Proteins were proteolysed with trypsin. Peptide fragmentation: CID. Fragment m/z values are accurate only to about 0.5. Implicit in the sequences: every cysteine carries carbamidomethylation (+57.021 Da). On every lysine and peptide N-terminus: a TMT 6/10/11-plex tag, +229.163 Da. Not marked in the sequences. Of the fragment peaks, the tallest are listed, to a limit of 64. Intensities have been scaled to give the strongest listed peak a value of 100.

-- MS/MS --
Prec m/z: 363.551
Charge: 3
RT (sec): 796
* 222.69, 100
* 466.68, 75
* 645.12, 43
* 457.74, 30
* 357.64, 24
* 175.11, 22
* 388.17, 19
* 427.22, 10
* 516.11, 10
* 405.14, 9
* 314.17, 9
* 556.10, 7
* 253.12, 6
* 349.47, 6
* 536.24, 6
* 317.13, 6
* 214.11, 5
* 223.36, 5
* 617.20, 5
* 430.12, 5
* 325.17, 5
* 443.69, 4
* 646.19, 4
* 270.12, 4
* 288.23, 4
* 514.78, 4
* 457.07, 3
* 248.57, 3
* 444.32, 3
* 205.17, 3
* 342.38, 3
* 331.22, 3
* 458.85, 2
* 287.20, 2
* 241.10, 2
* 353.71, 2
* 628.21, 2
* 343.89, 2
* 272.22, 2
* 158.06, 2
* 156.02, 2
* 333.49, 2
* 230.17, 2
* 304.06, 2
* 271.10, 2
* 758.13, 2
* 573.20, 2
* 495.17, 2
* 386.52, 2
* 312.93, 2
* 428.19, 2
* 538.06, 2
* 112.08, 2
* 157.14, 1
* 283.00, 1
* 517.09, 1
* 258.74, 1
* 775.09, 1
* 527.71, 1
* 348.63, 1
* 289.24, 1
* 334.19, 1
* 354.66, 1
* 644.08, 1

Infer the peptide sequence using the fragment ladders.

A precursor at m/z 363.551 with charge 3+ means a neutral mass of 1087.631 Da.

For the y series, read from the C-terminus and start from water plus a proton (19.018):
y1 175.11: +156.09 = R
y2 331.22: +156.11 = R
y3 444.32: +113.10 = L/I
Remaining mass between the last y ion and MH+: 644.32 = a stretch of undetermined residues

b-ion ladder, read starting at the N-terminus, from a single proton (1.007):
b1 317.13: +316.12 = S with the terminal +229.16
b2 388.17: +71.04 = A
b3 516.11: +127.94 = Q
b4 645.12: +129.01 = E
From the end of the b ladder to the whole peptide (MH+, less water): 425.51 = a stretch of undetermined residues

Matched to SAQELRR, 1087.630 Da calc. The masses do not tell L from I, so that choice is not read from the ladders.

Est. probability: 0.98
Peak labels: 222.69 y3++, 645.12 b4, 457.74 b6++, 357.64 parent-H2O+++, 175.11 y1, 388.17 b2, 427.22 y3-NH3, 516.11 b3, 314.17 y2-NH3 or b4-H2O++, 317.13 b1, 646.19 b4 isotope, 444.32 y3, 331.22 y2, 287.20 y4++, 628.21 b4-NH3, 158.06 y1-NH3, 428.19 y3-NH3 isotope, 517.09 b3 isotope